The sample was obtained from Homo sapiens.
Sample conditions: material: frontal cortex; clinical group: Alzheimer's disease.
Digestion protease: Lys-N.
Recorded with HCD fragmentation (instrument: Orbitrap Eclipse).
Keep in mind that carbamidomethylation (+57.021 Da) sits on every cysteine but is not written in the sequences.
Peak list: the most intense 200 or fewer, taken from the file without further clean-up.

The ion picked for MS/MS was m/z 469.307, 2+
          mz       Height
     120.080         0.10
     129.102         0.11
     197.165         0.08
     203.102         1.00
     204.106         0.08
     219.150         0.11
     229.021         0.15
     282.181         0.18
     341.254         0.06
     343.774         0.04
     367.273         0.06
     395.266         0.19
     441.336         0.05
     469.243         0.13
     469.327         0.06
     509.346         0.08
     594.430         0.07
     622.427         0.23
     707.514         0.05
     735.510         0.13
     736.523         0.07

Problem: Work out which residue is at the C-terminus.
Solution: It is serine (S).

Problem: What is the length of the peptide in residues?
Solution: Peptide length = 9 residues.

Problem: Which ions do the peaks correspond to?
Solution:
- y2, 203.102
- y2 13C, 204.106
- int LPA, 282.181
- b3, 341.254
- int LPAL, 395.266
- b5, 509.346
- a6, 594.430
- b6, 622.427
- a7, 707.514
- b7, 735.510

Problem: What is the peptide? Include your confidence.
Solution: KVLPALLPS - confident

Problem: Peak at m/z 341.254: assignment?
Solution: mz=341.254; ion=b3; description=the first 3 residues (KVL), charge 1+

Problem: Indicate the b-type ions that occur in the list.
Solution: b3, b5, b6 and b7.

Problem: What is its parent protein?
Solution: Fumarylacetoacetase (FAH, P16930), residues 411 to 419.

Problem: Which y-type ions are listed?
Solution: y2.